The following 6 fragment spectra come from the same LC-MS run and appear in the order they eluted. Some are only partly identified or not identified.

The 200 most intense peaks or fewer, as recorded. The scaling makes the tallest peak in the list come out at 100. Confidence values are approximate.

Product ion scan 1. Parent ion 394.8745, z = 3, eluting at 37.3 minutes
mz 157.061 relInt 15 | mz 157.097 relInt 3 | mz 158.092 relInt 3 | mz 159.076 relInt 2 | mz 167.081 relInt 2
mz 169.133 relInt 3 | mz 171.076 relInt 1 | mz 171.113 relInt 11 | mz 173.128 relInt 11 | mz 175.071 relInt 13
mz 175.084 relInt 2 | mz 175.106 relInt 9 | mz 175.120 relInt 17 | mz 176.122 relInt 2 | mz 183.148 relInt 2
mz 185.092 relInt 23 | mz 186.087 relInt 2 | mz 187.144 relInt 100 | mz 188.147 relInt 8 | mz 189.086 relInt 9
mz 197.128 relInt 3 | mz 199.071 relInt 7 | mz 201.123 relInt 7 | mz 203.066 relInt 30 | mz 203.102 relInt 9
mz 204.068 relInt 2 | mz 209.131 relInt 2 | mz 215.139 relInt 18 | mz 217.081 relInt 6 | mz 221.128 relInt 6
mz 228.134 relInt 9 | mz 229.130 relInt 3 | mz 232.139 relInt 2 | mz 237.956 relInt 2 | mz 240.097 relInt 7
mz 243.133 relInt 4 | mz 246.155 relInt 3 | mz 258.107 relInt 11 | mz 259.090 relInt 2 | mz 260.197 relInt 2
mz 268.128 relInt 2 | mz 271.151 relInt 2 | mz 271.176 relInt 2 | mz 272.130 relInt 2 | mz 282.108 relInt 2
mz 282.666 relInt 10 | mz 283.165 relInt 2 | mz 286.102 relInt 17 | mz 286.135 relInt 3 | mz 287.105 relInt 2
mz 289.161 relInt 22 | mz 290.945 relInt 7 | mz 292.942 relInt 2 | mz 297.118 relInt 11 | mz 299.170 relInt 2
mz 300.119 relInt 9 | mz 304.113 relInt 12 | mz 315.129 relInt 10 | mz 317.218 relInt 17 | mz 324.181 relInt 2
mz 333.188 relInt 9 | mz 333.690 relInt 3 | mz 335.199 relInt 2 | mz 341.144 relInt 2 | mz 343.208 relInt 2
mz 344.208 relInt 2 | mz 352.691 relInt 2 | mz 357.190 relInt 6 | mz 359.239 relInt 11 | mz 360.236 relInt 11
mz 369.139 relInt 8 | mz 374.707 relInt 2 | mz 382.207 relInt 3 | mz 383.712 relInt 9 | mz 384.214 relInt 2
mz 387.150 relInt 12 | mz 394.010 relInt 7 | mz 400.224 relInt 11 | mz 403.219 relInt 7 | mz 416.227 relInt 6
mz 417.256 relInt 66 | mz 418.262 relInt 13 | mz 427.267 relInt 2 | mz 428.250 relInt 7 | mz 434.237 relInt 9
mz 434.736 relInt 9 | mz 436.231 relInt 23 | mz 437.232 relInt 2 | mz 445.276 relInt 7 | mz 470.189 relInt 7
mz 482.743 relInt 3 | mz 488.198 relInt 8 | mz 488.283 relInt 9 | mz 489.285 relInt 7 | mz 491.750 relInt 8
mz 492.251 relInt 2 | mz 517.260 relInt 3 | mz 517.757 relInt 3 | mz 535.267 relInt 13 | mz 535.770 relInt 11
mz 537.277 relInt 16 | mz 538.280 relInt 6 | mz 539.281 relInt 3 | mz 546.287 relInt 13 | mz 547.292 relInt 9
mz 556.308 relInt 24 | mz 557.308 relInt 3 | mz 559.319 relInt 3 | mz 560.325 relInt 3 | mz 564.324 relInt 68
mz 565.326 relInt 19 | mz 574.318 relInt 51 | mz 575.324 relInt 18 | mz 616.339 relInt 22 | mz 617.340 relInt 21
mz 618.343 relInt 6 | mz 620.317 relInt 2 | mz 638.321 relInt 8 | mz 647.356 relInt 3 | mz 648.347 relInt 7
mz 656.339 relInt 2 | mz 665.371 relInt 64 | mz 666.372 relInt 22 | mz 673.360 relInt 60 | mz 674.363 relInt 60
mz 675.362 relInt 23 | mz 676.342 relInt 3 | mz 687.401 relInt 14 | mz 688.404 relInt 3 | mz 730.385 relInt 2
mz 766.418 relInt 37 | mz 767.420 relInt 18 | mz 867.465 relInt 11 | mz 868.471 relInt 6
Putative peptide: ISDTTTFGGRK
Confidence in the match: almost certain, 99%
Other contenders: none
PTMs: none
Protein: B-type flagellin (fliC, P72151)
Peaks accounted for:
y3: 360.236
y4: 417.256
y4++: 209.131
y5: 564.324
y5++: 282.666
y6: 665.371
y6++: 333.188
y7: 766.418
y7++: 383.712
y8: 867.465
y8++: 434.237
y9++: 491.750
y10++: 535.267
b2: 201.123
y3-NH3: 343.208
y6-H2O: 647.356
y6-NH3: 648.347
y6-H2O++: 324.181
y7-H2O++: 374.707
y9-H2O++: 482.743
a2: 173.128
int(GGR): 271.151
int(SDT-H2O): 286.102
int(SDT): 304.113
y5++ iso1: 283.165
int(SDT-H2O) iso1: 287.105
y6++ iso1: 333.690
y7++ iso1: 384.214
y4 iso1: 418.262
y8++ iso1: 434.736
y9++ iso1: 492.251
y10++ iso1: 535.770
y5 iso1: 565.326
y6 iso1: 666.372
y7 iso1: 767.420
y8 iso1: 868.471
Apparently also in the isolation window: LGGAEIAR (2+, m/z 393.73): b2 171.113, y1 175.120, b3 228.134, y2 246.155, b4 299.170, y3 359.239, y4 488.283, y5 559.319, y6 616.339, y7 673.360

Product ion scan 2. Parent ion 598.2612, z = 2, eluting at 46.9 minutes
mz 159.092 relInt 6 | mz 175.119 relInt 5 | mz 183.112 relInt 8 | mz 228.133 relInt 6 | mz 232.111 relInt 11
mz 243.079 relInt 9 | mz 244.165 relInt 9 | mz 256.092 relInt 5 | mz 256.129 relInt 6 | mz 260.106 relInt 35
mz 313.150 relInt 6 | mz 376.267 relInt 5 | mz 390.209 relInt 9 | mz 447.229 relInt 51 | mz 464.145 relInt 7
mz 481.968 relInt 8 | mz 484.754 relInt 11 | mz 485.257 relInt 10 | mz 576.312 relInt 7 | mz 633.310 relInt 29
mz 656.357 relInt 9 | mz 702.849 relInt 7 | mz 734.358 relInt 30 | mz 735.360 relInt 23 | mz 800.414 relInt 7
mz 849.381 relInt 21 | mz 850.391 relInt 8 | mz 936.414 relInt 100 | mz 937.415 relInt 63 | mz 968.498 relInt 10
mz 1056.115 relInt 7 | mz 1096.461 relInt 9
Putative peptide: VC(cam)SDTWGGSAR
Confidence in the match: almost certain, 99%
Other contenders: none
PTMs: carbamidomethylation on C2
Protein: Elongation factor Tu (tufA, P09591)
Peaks accounted for:
y1: 175.119
y4: 390.209
y5: 447.229
y6: 633.310
y7: 734.358
y8: 849.381
y9: 936.414
b2: 260.106
a2: 232.111
int(C(cam)SDT): 464.145
immonium W: 159.092
y7 iso1: 735.360
y8 iso1: 850.391
y9 iso1: 937.415

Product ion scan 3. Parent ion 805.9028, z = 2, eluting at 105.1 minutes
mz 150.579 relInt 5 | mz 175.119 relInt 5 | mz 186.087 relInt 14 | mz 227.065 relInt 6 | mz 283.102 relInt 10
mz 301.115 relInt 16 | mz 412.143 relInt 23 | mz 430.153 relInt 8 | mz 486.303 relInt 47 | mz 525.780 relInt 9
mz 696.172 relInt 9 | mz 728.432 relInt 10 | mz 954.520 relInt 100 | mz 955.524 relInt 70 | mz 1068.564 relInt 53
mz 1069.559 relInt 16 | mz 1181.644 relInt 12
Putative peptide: EDGQLNPELEPTLR
Confidence in the match: highly likely, 90%
Other contenders: none
PTMs: none
Protein: AP endonuclease (PA2260, Q9I1L3)
Peaks accounted for:
y1: 175.119
y4: 486.303
y6: 728.432
y8: 954.520
y9: 1068.564
y10: 1181.644
b4: 430.153
y9-H2O++: 525.780
b2-H2O: 227.065
b4-H2O: 412.143
int(GQ): 186.087
int(DGQ): 301.115
y8 iso1: 955.524
y9 iso1: 1069.559

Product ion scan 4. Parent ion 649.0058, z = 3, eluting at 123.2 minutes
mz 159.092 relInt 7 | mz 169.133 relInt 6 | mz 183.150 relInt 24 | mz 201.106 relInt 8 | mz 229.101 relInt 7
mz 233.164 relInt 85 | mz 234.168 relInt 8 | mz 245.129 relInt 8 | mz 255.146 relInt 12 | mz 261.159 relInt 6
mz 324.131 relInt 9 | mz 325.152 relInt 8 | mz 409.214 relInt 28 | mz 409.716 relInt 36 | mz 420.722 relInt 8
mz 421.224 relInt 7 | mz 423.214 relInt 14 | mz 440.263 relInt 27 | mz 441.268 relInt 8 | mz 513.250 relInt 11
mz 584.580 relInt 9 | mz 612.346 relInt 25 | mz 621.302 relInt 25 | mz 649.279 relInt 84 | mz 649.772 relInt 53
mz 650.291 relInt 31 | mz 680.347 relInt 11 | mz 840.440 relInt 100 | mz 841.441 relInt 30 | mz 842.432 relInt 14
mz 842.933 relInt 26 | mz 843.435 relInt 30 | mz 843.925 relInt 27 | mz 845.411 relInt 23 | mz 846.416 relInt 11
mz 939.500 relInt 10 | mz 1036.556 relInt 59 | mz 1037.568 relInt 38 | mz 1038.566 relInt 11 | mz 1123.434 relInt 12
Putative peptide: FLPLDGEHPVPMATPAPR
Confidence in the match: highly likely, 90%
Other contenders: none
PTMs: none
Protein: Carbonic anhydrase (PA0102, Q9I730)
Peaks accounted for:
y4: 440.263
y6: 612.346
y8: 840.440
y8++: 420.722
y9: 939.500
y10: 1036.556
y13++: 680.347
y16++: 842.933
b2: 261.159
y2-NH3: 255.146
a2: 233.164
int(PM-CO): 201.106
int(PM): 229.101
int(GEH): 324.131
a2 iso1: 234.168
y8++ iso1: 421.224
y4 iso1: 441.268
y8 iso1: 841.441
y16++ iso1: 843.435
y10 iso1: 1037.568
y10 iso2: 1038.566

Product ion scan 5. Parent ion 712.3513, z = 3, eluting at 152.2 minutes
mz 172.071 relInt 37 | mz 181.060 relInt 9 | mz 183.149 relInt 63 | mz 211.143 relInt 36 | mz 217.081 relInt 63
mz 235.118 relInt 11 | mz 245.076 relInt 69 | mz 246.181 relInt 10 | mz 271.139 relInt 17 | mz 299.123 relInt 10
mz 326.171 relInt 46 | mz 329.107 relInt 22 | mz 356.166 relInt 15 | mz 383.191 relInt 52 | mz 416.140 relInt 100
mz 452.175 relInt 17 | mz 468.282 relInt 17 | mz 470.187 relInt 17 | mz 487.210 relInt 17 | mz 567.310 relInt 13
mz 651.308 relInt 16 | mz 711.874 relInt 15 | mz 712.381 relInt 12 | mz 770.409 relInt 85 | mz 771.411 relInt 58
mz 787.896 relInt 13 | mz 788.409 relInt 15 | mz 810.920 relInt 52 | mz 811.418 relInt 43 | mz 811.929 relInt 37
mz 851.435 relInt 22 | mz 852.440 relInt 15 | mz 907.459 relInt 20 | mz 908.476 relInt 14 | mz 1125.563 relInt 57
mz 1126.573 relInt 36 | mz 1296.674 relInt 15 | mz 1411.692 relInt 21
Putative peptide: DENGVPLDGIAFHPYYTVK
Confidence in the match: highly likely, 90%
Other contenders: none
PTMs: none
Protein: Cytochrome b (PA4430, Q9HVY5)
Peaks accounted for:
y2: 246.181
y6: 770.409
y7: 907.459
y9: 1125.563
y14++: 810.920
b2: 245.076
b4: 416.140
a2: 217.081
int(NG): 172.071
int(PL-CO): 183.149
int(PL): 211.143
int(HP): 235.118
int(NGV): 271.139
int(PLD): 326.171
int(PLDG): 383.191
int(PLDGIA): 567.310
y6 iso1: 771.411
y14++ iso1: 811.418
y9 iso1: 1126.573

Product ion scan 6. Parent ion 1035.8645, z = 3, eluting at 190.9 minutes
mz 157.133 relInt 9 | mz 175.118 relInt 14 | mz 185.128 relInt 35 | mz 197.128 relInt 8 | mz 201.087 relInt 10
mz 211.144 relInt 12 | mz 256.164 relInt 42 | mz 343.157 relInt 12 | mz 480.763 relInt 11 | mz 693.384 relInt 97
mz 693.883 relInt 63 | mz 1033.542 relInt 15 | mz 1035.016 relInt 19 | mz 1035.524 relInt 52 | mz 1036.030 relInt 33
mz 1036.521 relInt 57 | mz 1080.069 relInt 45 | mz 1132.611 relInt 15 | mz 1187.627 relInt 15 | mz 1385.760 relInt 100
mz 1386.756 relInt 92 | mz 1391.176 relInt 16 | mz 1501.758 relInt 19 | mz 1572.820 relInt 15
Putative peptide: IAAAEYDTLGDISTLADPGVVQHLIETHR
Confidence in the match: about even, 60%
Other contenders: none
Peaks accounted for:
y1: 175.118
y8: 1033.542
y9: 1132.611
y12: 1385.760
y12++: 693.384
b2: 185.128
b3: 256.164
a2: 157.133
int(AE): 201.087
int(AAAE): 343.157
y12++ iso1: 693.883
y12 iso1: 1386.756

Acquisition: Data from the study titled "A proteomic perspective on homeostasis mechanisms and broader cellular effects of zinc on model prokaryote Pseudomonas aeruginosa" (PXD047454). The analysed material came from Pseudomonas aeruginosa PAO1. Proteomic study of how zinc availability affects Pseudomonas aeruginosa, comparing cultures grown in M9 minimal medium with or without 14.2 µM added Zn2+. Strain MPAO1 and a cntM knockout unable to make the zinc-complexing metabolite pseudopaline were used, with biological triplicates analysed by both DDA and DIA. Protein digestion was performed with trypsin. The instrument used was Q Exactive.